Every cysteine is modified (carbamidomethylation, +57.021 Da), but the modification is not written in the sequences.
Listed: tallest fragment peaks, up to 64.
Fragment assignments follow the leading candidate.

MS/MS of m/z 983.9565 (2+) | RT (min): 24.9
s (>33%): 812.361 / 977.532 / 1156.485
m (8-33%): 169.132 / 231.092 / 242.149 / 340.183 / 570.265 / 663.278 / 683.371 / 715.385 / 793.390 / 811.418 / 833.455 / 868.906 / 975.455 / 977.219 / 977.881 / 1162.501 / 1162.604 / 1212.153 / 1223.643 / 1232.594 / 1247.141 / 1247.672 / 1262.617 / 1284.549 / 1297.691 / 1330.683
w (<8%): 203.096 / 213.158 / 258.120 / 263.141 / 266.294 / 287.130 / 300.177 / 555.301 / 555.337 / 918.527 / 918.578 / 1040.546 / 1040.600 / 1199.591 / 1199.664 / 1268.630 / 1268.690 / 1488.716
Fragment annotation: 1156.49 (y9); 1284.55 (y10); 812.36 (y13(2+)); 868.91 (y14(2+)); 811.42 (b7); 975.46 (parent-NH3(2+)); 340.18 (internal-ELP)
Proposed peptide: TELPELQPDESEFNYR
Confidence: 0.90
Could also be: none in contention
Elemental formula: C86H127N21O32; Calculated monoisotopic mass: 1965.8956 Da; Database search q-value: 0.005

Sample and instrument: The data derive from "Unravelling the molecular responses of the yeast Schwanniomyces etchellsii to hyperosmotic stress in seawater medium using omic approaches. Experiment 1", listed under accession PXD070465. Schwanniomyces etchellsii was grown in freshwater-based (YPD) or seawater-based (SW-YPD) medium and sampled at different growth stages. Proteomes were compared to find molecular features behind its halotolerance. Sample details: organism: Schwanniomyces etchellsii; strain: CECT 11406; material: yeast cells. The proteins had been digested by trypsin. The measurements were made on TripleTOF 6600+.